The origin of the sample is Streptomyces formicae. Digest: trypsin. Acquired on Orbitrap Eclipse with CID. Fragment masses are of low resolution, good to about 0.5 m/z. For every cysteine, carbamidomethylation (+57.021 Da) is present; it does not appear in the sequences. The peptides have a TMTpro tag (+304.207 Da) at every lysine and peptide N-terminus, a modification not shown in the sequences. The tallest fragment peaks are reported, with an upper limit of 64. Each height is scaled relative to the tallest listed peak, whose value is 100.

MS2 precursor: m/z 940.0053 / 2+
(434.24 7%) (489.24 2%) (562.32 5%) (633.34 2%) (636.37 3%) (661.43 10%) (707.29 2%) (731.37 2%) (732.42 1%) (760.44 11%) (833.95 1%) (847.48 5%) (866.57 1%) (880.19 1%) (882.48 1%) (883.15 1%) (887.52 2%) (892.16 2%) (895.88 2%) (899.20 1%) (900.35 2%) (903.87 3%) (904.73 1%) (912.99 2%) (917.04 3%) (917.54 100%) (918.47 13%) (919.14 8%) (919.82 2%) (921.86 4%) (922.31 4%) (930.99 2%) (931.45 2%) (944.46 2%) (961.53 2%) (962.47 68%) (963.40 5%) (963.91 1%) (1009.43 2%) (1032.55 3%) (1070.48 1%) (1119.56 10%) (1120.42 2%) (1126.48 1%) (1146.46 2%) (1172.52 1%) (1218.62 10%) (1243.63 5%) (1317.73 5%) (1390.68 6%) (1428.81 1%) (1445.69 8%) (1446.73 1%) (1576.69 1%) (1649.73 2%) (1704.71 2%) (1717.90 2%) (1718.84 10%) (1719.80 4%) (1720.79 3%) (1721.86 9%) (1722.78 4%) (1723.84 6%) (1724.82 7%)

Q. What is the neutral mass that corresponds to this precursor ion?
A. From (m/z − 1.00728) × 2 we get 1877.996 Da.

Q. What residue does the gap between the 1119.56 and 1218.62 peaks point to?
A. The spacing of 99.06 matches valine (V), whose residue mass is 99.07.

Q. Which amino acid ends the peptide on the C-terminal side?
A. R = arginine.

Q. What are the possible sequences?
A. EQVVSDPLAFWQR (confidence 99%)

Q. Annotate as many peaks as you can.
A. 434.24 b1+ | 489.24 y3+ | 562.32 b2+ | 633.34 a3+ | 636.37 y4+ | 661.43 b3+ | 760.44 b4+ | 847.48 b5+ | 917.54 y7+ | 918.47 y7+ isotope | 944.46 b6-H2O+ | 962.47 b6+ | 963.40 b6+ isotope | 1032.55 y8+ | 1119.56 y9+ | 1120.42 y9+ isotope | 1218.62 y10+ | 1243.63 b9+ | 1317.73 y11+ | 1390.68 b10+ | 1445.69 y12+ | 1446.73 y12+ isotope